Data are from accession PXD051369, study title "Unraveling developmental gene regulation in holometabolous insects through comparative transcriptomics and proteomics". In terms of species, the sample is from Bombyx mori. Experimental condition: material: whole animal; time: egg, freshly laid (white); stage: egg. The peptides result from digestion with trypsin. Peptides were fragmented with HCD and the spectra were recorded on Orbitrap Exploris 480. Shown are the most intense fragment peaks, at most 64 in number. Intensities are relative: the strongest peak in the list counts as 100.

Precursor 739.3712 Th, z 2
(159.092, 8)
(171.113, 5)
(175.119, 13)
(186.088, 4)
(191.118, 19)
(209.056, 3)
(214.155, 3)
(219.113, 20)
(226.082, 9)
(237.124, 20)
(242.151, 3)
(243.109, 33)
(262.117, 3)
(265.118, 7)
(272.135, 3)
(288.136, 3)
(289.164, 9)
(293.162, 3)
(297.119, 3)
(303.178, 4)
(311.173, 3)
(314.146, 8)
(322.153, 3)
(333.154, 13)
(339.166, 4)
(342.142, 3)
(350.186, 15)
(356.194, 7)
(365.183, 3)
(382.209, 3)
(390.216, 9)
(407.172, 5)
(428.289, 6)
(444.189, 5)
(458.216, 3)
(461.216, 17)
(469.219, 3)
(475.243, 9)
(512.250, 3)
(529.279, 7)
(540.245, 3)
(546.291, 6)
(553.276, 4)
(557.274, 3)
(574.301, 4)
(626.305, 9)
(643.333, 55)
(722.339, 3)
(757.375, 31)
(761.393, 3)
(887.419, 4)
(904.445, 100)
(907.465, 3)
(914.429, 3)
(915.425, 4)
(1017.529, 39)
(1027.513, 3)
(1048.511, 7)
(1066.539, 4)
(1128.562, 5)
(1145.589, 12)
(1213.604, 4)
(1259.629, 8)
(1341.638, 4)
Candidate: FANQIFNPAWNR, probability 99%
PTMs: none
Mass error: +1.1 ppm
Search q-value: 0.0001
Observed mass: 1476.728 Da
Fragment matches: imm. W = 159.09; y1 = 175.12; int AN = 186.09; a2 = 191.12; int QI-28 = 214.16; b2 = 219.11; int QI = 242.15; int NQ = 243.11; y2-17 = 272.14; y2 = 289.16; int ANQ = 314.15; b3 = 333.15; int NQI = 356.19; b4-17 = 444.19; y3-17 = 458.22; b4 = 461.22; int NPAW = 469.22; y3 = 475.24; b5-17 = 557.27; b5 = 574.30; y5-17 = 626.31; y5 = 643.33; y6 = 757.38; y7-17 = 887.42; y7 = 904.45; y8 = 1017.53; y9-17 = 1128.56; y9 = 1145.59; y10 = 1259.63